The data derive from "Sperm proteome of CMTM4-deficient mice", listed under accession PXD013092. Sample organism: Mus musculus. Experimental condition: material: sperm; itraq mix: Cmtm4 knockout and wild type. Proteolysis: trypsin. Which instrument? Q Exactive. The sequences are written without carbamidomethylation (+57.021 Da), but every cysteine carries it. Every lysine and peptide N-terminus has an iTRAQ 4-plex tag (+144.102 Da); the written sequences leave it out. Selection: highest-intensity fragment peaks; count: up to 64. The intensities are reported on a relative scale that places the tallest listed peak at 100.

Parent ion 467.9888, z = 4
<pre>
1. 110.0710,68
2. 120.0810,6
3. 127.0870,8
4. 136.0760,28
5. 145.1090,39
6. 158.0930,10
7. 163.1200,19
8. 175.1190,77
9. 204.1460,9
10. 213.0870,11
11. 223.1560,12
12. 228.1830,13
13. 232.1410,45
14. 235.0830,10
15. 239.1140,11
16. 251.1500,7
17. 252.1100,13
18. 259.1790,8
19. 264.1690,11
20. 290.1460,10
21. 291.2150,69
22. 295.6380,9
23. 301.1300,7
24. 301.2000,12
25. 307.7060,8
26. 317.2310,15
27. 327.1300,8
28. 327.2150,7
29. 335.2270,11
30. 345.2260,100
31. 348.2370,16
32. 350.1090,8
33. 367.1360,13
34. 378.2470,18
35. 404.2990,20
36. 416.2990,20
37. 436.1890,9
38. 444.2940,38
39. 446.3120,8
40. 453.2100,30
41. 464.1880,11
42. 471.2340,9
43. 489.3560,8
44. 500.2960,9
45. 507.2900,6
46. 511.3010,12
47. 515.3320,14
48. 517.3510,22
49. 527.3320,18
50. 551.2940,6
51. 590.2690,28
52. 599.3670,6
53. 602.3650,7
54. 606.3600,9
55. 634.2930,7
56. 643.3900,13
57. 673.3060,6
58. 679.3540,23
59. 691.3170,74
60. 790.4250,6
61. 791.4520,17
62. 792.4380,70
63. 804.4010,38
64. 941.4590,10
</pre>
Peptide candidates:
#1 SLVTGPDNHITHYDR (99%)
Chemical formula: C78[13C]3H125N24[15N]O26
Calculated mass: 1867.9299 Da
Precursor error: -2.0 ppm
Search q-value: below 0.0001
Order not fixed by the main ion series: T4-G5, P6-N8
Peak labels: y1 (175.1190); y2 (290.1460); y3 (453.2100); y4 (590.2690); y4^2+ (295.6380); y5 (691.3170); y6 (804.4010); y7 (941.4590); y7^2+ (471.2340); y10^2+ (634.2930); b1 (232.1410); b2 (345.2260); b3 (444.2940); b5 (602.3650); y1-NH3 (158.0930); y5-H2O (673.3060); b2-H2O (327.2150); b4-H2O (527.3320); a1 (204.1460); a2 (317.2310); a3 (416.2990); internal PD (213.0870); internal HI-CO (223.1560); internal TH (239.1140); internal HI (251.1500); internal NH (252.1100); internal HY (301.1300); internal PDN (327.1300); internal DNH (367.1360); internal PDNH (464.1880); imm H (110.0710); imm Y (136.0760); intact tag (145.1090)